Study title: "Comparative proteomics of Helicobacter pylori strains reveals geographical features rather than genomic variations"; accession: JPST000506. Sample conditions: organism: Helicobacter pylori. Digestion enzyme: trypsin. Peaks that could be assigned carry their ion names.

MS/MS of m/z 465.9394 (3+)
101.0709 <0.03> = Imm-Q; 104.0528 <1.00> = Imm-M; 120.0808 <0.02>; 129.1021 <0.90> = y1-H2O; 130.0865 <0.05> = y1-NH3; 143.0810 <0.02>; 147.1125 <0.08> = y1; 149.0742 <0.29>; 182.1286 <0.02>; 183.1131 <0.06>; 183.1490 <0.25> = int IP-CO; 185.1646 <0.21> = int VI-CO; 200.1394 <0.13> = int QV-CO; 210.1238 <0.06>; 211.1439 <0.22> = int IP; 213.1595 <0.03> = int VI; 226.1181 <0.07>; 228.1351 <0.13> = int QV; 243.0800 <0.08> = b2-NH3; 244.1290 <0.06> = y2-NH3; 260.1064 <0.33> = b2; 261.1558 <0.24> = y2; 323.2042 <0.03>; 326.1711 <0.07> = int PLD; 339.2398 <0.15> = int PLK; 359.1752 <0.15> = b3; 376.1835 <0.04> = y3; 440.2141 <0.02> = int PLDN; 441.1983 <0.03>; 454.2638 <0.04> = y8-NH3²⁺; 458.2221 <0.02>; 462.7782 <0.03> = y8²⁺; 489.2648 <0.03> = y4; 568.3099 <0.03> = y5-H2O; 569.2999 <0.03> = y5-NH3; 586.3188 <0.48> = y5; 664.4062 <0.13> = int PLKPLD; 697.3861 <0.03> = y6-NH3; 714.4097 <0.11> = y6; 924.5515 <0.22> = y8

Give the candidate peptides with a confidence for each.
- MQVIPLKPLDNK: very high, 99%

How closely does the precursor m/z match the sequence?
+0.6 ppm, based on a calculated m/z of 465.9391.

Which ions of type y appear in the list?
y1, y2, y3, y4, y5, y6 and y8.